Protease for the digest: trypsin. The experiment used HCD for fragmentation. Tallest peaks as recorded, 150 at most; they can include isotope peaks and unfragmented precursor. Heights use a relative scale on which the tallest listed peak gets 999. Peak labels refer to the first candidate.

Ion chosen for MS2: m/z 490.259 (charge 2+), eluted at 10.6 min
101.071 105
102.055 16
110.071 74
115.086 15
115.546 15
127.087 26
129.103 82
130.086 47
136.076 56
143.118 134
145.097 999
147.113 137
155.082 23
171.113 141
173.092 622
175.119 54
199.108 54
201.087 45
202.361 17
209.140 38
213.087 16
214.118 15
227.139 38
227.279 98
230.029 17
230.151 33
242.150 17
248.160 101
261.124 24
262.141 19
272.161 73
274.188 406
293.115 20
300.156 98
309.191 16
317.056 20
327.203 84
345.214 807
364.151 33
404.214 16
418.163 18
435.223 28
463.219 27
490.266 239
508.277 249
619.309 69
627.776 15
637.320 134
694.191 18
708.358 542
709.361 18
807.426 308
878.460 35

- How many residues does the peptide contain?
  9 residues in total.

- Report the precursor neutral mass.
  Applying (m/z − 1.00728) × 2 yields 978.503 Da.

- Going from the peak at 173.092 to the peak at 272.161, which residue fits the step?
  Gap 99.069: valine (V), residue mass 99.068.

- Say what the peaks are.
  y1: 147.113
y2: 248.160
y3: 345.214
y4: 508.277
y5: 637.320
y6: 708.358
y7: 807.426
y7^2: 404.214
y8: 878.460
b2: 173.092
b3: 272.161
y1-18: 129.103
y1-17: 130.086
y2-18: 230.151
y3-18: 327.203
y4-18: 490.266
y5-18: 619.309
b2-18: 155.082
a2: 145.097
int. AV-28: 143.118
int. AV: 171.113
int. PT: 199.108
int. AE: 201.087
int. AVA: 242.150
int. YP: 261.124
int. EY: 293.115
int. VAE: 300.156
int. AEY: 364.151
int. VAEY: 463.219
Imm-E: 102.055
Imm-Y: 136.076
y6 iso1: 709.361

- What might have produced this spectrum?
  1. TAVAEYPTK, 0.99

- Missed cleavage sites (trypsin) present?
  Zero.